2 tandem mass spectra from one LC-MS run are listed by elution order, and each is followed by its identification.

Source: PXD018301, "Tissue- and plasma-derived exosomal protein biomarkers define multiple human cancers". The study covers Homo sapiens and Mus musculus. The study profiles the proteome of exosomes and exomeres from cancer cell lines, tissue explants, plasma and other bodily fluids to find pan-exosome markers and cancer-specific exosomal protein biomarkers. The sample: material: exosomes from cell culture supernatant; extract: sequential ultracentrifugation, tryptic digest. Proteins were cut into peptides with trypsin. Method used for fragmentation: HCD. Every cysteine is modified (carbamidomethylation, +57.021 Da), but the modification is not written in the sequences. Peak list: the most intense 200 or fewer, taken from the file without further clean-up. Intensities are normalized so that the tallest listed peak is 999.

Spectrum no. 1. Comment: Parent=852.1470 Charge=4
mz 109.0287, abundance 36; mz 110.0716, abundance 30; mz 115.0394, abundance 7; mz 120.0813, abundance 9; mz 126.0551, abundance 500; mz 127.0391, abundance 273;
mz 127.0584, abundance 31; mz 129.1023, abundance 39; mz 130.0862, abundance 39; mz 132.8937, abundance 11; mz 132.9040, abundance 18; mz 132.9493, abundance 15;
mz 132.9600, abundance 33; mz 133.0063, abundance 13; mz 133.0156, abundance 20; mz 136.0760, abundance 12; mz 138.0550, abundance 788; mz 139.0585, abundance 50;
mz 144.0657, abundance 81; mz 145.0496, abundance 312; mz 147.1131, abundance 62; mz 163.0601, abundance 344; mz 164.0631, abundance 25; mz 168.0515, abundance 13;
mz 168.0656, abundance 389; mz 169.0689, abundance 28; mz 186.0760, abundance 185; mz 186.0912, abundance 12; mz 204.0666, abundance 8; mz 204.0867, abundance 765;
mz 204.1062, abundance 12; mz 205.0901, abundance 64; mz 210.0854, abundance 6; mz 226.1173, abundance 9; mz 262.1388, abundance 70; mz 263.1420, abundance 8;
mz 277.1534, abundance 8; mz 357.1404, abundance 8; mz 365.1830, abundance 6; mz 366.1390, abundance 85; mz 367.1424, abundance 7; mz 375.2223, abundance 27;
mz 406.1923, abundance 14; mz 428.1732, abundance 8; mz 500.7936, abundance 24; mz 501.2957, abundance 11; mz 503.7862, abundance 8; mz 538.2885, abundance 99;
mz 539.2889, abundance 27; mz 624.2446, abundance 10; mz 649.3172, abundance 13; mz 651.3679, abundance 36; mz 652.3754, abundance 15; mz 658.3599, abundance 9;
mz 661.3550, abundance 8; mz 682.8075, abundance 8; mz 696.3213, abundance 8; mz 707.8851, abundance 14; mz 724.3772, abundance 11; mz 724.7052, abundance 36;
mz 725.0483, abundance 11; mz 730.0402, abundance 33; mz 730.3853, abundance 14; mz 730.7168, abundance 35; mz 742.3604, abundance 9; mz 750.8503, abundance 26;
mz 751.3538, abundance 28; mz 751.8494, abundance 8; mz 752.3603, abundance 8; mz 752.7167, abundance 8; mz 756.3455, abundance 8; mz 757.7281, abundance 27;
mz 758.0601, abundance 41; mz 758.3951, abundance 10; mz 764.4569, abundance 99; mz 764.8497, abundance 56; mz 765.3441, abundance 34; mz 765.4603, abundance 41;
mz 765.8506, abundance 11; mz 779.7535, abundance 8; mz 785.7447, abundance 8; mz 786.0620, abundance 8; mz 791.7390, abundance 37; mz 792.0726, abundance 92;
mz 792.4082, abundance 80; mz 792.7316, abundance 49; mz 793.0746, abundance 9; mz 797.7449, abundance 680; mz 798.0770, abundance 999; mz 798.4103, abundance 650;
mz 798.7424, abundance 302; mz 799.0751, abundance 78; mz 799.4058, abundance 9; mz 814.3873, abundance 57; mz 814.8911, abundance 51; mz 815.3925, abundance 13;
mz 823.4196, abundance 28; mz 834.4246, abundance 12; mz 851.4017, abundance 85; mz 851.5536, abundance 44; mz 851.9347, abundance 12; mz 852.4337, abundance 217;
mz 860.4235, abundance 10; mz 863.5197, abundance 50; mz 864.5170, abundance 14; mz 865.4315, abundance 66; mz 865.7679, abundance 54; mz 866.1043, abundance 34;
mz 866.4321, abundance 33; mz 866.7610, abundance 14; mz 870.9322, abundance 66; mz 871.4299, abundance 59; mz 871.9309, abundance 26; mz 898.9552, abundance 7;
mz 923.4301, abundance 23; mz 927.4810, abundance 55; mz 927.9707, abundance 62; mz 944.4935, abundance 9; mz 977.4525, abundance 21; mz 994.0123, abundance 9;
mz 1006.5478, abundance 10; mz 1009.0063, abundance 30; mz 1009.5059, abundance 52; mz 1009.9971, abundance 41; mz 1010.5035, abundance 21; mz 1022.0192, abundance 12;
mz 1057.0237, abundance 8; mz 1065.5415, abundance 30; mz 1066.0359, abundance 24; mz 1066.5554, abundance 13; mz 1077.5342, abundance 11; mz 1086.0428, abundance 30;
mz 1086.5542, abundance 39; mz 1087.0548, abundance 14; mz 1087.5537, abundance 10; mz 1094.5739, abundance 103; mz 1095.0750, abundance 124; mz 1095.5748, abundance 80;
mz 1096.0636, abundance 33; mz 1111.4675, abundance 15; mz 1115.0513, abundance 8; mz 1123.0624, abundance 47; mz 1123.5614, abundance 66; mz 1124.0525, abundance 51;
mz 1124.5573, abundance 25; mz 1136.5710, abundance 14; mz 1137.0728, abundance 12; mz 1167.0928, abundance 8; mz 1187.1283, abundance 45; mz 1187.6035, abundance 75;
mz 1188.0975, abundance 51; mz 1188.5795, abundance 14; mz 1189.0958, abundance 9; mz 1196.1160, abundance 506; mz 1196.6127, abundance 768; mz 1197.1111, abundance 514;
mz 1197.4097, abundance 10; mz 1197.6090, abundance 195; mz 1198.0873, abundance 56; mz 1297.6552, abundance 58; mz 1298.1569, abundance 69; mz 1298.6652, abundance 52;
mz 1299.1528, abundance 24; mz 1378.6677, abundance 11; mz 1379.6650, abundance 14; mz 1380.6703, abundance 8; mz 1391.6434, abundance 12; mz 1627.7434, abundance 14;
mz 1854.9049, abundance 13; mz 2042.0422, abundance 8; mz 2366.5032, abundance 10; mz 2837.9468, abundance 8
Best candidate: SN[+1216.4229]VSRTEVSNNHVLIYLDK isolated at M+1 (90%)
Monoisotopic mass: 3403.5513 Da; Bonds covered: 11 of 18
Peaks accounted for: immonium H 110.0716, y(1)-H2O+ 129.1023, y(1)-NH3+ 130.0862, immonium Y 136.0760, HexNAc fragment 138.0550, HexNAc fragment M+1 139.0585, HexNAc fragment 144.0657, y(1)+ 147.1131, HexNAc-2H2O 168.0656, HexNAc-2H2O M+1 169.0689, HexNAc-H2O 186.0760, HexNAc 204.0867, HexNAc M+1 205.0901, y(2)+ 262.1388, y(2)+ M+1 263.1420, int IY 277.1534, HexHexNAc 366.1390, HexHexNAc M+1 367.1424, y(3)+ 375.2223, y(8)++ 500.7936, y(8)++ M+1 501.2957, y(4)+ 538.2885, y(4)+ M+1 539.2889, Y2++++ 649.3172, y(5)+ 651.3679, y(5)+ M+1 652.3754, y(11)++ 658.3599, y(12)++ 707.8851, Y0+++ 730.0402, y(6)+ 764.4569, y(6)+ M+1 765.4603, Y1+++ 797.7449, Y1+++ M+1 798.0770, Y1+++ M+2 798.4103, Y1+++ M+3 798.7424, y(7)+ 863.5197, y(7)+ M+1 864.5170, Y2+++ 865.4315, Y2+++ M+1 865.7679, Y2+++ M+2 866.1043, Y2+++ M+3 866.4321, y(16)++ 944.4935, Y0++ 1094.5739, Y0++ M+1 1095.0750, Y0++ M+2 1095.5748, Y1++ 1196.1160, Y1++ M+1 1196.6127, Y1++ M+2 1197.1111, Y1++ M+3 1197.6090, Y2++ 1297.6552, Y2++ M+1 1298.1569, Y2++ M+2 1298.6652, Y3++ 1378.6677

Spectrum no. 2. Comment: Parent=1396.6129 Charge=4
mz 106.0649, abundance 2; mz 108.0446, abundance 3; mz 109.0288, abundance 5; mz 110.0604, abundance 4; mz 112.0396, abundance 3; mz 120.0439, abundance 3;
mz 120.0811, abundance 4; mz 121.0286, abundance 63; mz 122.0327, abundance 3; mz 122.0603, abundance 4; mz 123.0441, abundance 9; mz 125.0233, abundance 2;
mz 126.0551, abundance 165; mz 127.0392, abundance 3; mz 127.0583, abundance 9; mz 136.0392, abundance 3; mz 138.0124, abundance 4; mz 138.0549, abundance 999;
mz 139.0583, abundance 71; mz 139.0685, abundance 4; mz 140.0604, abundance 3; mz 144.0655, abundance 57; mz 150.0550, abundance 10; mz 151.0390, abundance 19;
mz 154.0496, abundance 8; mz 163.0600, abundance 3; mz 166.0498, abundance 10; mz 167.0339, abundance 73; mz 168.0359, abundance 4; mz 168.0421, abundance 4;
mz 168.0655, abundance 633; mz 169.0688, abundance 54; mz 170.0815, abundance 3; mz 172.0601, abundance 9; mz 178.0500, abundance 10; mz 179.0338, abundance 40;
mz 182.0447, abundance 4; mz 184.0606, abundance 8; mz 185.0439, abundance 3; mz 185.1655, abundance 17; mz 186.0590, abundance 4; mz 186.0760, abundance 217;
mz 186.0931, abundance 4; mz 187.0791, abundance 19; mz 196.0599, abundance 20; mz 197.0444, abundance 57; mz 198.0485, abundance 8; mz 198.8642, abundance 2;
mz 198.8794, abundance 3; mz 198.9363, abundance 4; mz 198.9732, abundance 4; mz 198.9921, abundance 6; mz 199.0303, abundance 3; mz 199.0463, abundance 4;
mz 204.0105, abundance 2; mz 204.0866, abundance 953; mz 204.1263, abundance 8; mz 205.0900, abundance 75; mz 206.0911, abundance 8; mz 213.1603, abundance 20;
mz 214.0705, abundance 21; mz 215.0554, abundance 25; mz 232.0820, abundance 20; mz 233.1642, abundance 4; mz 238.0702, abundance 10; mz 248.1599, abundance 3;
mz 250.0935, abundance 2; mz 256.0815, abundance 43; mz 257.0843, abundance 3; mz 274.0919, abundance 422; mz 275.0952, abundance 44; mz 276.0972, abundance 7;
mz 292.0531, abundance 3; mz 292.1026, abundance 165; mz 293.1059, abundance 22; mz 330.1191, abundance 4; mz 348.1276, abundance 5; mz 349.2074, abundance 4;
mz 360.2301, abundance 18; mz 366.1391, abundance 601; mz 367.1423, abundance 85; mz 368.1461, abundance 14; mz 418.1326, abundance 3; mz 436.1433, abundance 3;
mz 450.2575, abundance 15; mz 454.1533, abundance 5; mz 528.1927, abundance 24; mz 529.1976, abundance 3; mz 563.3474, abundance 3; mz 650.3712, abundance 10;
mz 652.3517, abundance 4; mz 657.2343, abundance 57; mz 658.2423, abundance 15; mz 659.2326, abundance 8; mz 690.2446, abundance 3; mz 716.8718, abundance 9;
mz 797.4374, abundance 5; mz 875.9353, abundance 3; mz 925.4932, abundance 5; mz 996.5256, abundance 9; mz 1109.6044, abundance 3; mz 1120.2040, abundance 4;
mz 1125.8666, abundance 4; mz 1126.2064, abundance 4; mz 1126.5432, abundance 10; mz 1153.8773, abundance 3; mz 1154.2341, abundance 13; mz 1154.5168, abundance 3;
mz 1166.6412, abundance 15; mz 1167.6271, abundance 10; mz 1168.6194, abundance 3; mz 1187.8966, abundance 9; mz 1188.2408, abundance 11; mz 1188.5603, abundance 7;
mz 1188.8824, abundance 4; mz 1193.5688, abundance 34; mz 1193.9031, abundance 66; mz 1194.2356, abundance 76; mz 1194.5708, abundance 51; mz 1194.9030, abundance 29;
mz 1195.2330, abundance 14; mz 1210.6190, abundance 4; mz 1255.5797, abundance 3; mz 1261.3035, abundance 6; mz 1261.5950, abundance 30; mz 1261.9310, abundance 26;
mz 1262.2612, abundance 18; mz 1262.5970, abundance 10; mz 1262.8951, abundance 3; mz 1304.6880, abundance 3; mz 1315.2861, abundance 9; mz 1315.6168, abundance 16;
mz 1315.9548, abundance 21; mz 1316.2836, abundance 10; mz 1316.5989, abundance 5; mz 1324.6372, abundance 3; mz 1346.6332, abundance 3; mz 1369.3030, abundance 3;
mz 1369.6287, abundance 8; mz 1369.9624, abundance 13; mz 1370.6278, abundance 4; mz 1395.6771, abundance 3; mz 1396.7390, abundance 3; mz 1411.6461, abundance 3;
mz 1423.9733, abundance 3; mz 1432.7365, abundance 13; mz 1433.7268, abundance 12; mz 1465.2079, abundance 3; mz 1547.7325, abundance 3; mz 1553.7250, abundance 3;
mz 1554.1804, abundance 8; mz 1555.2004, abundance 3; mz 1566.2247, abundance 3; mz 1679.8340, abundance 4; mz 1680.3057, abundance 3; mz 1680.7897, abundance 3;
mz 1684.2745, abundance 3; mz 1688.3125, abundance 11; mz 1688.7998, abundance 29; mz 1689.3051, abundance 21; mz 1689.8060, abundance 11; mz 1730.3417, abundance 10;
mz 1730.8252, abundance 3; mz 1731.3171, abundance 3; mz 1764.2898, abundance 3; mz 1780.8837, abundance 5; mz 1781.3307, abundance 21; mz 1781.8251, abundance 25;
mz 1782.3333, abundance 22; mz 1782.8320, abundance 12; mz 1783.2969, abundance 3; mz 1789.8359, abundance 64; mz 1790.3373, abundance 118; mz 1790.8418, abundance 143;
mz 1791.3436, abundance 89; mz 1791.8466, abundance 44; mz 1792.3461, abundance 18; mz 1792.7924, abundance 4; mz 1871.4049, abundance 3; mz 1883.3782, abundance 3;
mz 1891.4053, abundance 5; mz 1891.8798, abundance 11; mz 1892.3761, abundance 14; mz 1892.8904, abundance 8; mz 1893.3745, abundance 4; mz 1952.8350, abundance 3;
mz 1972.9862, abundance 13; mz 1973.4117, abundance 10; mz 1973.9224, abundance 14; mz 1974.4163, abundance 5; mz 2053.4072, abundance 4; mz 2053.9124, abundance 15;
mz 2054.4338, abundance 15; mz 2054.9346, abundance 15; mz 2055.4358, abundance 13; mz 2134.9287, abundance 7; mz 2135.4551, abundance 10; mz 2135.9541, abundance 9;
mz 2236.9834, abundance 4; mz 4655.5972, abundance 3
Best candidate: VIFITANEANHNSNTTTDEHGLAQFSITTTK plus an N-glycan near 2206 Da; its composition is open, taking the precursor as the M+2 isotope peak (90%)
Peaks accounted for: HexNAc fragment 138.0549, HexNAc fragment M+1 139.0583, HexNAc fragment M+2 140.0604, HexNAc fragment 144.0655, HexNAc-2H2O 168.0655, HexNAc-2H2O M+1 169.0688, a(2)+ 185.1655, HexNAc-H2O 186.0760, HexNAc-H2O M+1 187.0791, HexNAc 204.0866, HexNAc M+1 205.0900, HexNAc M+2 206.0911, b(2)+ 213.1603, NeuAc-H2O 274.0919, NeuAc-H2O M+1 275.0952, NeuAc-H2O M+2 276.0972, NeuAc 292.1026, NeuAc M+1 293.1059, b(3)+ 360.2301, HexHexNAc 366.1391, HexHexNAc M+1 367.1423, HexHexNAc M+2 368.1461, y(4)+ 450.2575, Hex2HexNAc 528.1927, Hex2HexNAc M+1 529.1976, y(6)+ 650.3712, HexHexNAcNeuAc 657.2343, HexHexNAcNeuAc M+1 658.2423, y(11)+ 1166.6412, Y1+++ 1193.5688, Y1+++ M+1 1193.9031, Y1+++ M+2 1194.2356, Y1+++ M+3 1194.5708, y(13)+ 1432.7365, Y0++ 1688.3125, Y0++ M+1 1688.7998, Y0++ M+2 1689.3051, Y0++ M+3 1689.8060